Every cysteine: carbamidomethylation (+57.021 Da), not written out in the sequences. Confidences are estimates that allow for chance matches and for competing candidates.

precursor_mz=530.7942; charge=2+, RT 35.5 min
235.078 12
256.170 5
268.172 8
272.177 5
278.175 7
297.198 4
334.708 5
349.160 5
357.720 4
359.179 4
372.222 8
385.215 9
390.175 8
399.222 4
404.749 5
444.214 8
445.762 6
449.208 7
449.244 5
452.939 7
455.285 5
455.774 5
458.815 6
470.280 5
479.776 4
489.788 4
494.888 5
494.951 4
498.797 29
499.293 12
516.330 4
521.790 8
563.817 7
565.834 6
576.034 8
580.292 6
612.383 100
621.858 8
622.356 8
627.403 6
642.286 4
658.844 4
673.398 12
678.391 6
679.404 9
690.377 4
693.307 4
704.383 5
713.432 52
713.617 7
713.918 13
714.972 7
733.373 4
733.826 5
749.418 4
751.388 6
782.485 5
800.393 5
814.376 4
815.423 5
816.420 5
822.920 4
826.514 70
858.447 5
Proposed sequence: SM[+15.9949]ITPNILR
ID confidence: speculative
Assigned peaks: b2 235.078; b4 449.208; precursor-CH4SO++ 498.797; precursor-H2O++ 521.790; y5 612.383; b6-H2O 642.286; y6 713.432; y7 826.514

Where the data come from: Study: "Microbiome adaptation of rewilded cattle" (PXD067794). Sampled organism(s): Bos taurus. Sample conditions: material: feces; setting: rewilded free-ranging herd, forest and coastal foraging; extract: microbial cell protein, in-gel tryptic digest. Digestion enzyme: trypsin. Measured on timsTOF Pro.